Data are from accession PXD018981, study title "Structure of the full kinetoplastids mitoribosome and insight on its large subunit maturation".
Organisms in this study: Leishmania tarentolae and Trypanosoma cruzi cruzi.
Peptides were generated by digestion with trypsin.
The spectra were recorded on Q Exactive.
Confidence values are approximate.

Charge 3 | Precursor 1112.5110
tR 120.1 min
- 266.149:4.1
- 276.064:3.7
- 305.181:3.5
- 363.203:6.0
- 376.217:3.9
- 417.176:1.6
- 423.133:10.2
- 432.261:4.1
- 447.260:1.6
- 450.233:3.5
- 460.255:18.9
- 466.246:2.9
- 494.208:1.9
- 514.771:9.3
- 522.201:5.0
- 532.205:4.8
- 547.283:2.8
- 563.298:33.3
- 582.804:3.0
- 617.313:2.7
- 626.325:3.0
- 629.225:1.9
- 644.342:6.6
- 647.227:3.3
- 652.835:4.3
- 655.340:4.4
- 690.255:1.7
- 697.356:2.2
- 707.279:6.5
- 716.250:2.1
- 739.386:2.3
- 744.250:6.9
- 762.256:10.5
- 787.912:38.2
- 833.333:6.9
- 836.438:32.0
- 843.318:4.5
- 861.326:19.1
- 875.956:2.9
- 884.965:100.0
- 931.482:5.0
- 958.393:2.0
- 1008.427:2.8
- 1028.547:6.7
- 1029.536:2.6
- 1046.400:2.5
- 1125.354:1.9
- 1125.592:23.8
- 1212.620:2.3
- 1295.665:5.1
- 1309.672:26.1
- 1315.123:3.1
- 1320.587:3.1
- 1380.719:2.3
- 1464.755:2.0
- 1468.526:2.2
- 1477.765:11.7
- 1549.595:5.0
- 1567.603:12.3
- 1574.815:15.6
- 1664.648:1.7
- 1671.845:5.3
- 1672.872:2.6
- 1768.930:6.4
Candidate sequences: {"C(cam)DFVGQPGFN(deam)DDDVPPPPAPSPPPSAASAAASAK": "good"}
PTMs: carbamidomethylation on C1 and deamidation on N10
Chemical formula: C146H215N37O51S
Theoretical neutral mass: 3334.5088 Da
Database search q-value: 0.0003
Order not fixed by the main ion series: C1-D2, G5-Q6, P7-F9, N10-D13, P24-A29, S32-K34
Identified fragments:
- 266.149:4.1 = int PPA
- 276.064:3.7 = b2
- 305.181:3.5 = y3
- 363.203:6.0 = int PPPA
- 376.217:3.9 = y4
- 417.176:1.6 = int PGFN(deam)
- 423.133:10.2 = b3
- 432.261:4.1 = unknown
- 447.260:1.6 = y5
- 450.233:3.5 = int PPAPS
- 460.255:18.9 = int PPPPA
- 466.246:2.9 = y11++
- 494.208:1.9 = a4
- 514.771:9.3 = y12++
- 522.201:5.0 = b4
- 532.205:4.8 = int PGFN(deam)D
- 547.283:2.8 = int PPPAPS
- 563.298:33.3 = y13++
- 582.804:3.0 = unknown
- 617.313:2.7 = unknown
- 626.325:3.0 = unknown
- 629.225:1.9 = unknown
- 644.342:6.6 = unknown
- 647.227:3.3 = int PGFN(deam)DD
- 652.835:4.3 = unknown
- 655.340:4.4 = y15++
- 690.255:1.7 = b6-NH3
- 697.356:2.2 = unknown
- 707.279:6.5 = b6
- 716.250:2.1 = unknown
- 739.386:2.3 = y17++
- 744.250:6.9 = unknown
- 762.256:10.5 = unknown
- 787.912:38.2 = y18++
- 833.333:6.9 = unknown
- 836.438:32.0 = y19++
- 843.318:4.5 = unknown
- 861.326:19.1 = unknown
- 875.956:2.9 = y20-H2O++
- 884.965:100.0 = y20++
- 931.482:5.0 = y11
- 958.393:2.0 = unknown
- 1008.427:2.8 = b9
- 1028.547:6.7 = y12
- 1029.536:2.6 = unknown
- 1046.400:2.5 = unknown
- 1125.354:1.9 = unknown
- 1125.592:23.8 = y13
- 1212.620:2.3 = y14
- 1295.665:5.1 = unknown
- 1309.672:26.1 = y15
- 1315.123:3.1 = y28++
- 1320.587:3.1 = unknown
- 1380.719:2.3 = y16
- 1464.755:2.0 = unknown
- 1468.526:2.2 = b13
- 1477.765:11.7 = y17
- 1549.595:5.0 = b14-H2O
- 1567.603:12.3 = b14
- 1574.815:15.6 = y18
- 1664.648:1.7 = b15
- 1671.845:5.3 = unknown
- 1672.872:2.6 = unknown
- 1768.930:6.4 = y20